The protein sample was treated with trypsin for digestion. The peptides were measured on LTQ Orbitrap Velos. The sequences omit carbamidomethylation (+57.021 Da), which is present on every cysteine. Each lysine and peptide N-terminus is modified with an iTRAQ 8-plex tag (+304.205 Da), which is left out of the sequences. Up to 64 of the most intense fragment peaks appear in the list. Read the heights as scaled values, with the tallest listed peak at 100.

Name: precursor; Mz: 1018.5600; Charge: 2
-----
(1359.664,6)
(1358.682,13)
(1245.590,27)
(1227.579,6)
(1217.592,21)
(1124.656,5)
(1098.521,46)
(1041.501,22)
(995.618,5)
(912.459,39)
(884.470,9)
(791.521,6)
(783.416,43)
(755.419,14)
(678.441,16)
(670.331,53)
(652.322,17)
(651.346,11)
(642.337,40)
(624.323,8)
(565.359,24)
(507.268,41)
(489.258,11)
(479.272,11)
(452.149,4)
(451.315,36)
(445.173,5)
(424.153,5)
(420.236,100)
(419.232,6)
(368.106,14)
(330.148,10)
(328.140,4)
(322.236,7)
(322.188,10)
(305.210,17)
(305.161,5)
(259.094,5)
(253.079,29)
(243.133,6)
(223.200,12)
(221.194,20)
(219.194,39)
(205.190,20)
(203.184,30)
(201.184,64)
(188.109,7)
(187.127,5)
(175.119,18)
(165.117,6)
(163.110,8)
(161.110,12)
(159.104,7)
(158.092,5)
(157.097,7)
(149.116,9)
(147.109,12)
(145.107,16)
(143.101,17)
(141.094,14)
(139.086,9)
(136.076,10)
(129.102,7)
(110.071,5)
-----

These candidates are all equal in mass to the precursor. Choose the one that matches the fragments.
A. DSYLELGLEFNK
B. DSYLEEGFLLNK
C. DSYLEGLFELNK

DSYLEEGFLLNK, option B. Totals of matched b and y ions: 8 for A, 15 for B and 10 for C.

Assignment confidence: 0.99
Fragment annotation:
Imm-Y 136.076
int LE 243.133
cleaved tag 305.210
b1 420.236
y1 451.315
a2 479.272
b2-H2O 489.258
b2 507.268
y2 565.359
a3 642.337
b3-H2O 652.322
b3 670.331
y3 678.441
a4 755.419
b4 783.416
y4 791.521
b5 912.459
y6 995.618
b6 1041.501
b7 1098.521
y7 1124.656
a8 1217.592
b8-H2O 1227.579
b8 1245.590
b9 1358.682